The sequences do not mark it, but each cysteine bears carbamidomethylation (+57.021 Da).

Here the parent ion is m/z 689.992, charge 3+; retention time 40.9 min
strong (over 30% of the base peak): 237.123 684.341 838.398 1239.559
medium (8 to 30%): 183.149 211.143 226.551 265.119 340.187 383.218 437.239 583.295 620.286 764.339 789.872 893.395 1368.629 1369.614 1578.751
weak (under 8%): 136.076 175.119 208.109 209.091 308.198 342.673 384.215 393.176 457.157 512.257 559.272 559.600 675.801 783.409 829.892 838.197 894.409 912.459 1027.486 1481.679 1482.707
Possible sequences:
- TYQPPIEPDDEVTAEHAR | 99%
Formula: C89H134N24O33
Calculated mass: 2066.9545 Da
Bonds covered: 13 of 17
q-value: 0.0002
Protein: Septin-type G domain-containing protein (FOMPIDRAFT_1170470, S8DQJ7)
Residues: 205-222
Neutral mass: 2066.954 Da
Residues whose order the peaks leave open: T1-Y2, I6-E7, P8-D9, H16-A17
Fragment assignments: 136.076 [Y immonium]; 175.119 [y1]; 183.149 [PI-28 internal]; 211.143 [PI internal]; 237.123 [a2]; 265.119 [b2]; 308.198 [PPI internal]; 340.187 [PIE internal]; 342.673 [y6^2]; 383.218 [y3]; 393.176 [b3]; 437.239 [PPIE internal]; 457.157 [EPDD internal]; 512.257 [y4]; 559.272 [y15^3]; 583.295 [y5]; 620.286 [y11^2]; 675.801 [y12-18^2]; 684.341 [y6]; 783.409 [y7]; 789.872 [y14^2]; 829.892 [y15-17^2]; 838.398 [y15^2]; 912.459 [y8]; 1027.486 [y9]; 1239.559 [y11]; 1481.679 [y13]; 1578.751 [y14]

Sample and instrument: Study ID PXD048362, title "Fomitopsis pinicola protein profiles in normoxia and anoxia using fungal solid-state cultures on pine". Sample: Fomitopsis pinicola. Digested with trypsin. The data come from Orbitrap Exploris 480.